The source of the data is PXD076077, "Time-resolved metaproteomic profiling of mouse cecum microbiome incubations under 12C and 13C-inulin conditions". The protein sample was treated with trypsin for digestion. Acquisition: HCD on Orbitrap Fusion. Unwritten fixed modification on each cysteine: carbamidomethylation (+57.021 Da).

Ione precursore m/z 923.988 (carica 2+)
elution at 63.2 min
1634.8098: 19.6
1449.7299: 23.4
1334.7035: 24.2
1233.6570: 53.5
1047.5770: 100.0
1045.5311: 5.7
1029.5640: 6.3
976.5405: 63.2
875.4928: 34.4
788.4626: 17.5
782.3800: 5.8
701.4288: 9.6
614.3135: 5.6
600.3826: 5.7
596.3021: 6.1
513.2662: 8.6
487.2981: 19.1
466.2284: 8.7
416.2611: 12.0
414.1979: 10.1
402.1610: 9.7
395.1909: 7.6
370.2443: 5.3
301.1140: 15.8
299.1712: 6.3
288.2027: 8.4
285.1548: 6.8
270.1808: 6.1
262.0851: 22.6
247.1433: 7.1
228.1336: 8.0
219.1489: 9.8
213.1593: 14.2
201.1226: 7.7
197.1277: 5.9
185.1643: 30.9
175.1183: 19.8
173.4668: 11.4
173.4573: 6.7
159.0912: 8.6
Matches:
- VLGGADTWATSSTIAGALR - 99%
Modifications: none
Molecular formula: C80H131N23O27
Calculated monoisotopic mass: 1845.9585 Da
Neutral mass: 1845.961 Da
Residues the ladder does not order: V1-L2, G4-A5, G16-A17
Labelled peaks:
- y1, 175.1183
- y2, 288.2027
- y4, 416.2611
- y5, 487.2981
- y6, 600.3826
- y7, 701.4288
- y8, 788.4626
- y9, 875.4928
- y10, 976.5405
- y11, 1047.5770
- y12, 1233.6570
- y13, 1334.7035
- y14, 1449.7299
- y17, 1634.8098
- b2, 213.1593
- b3, 270.1808
- b6, 513.2662
- b7, 614.3135
- y11-H2O, 1029.5640
- b7-H2O, 596.3021
- b8-H2O, 782.3800
- a2, 185.1643
- LGG internal, 228.1336
- LGGA internal, 299.1712
- GGAD internal, 301.1140
- immonium W, 159.0912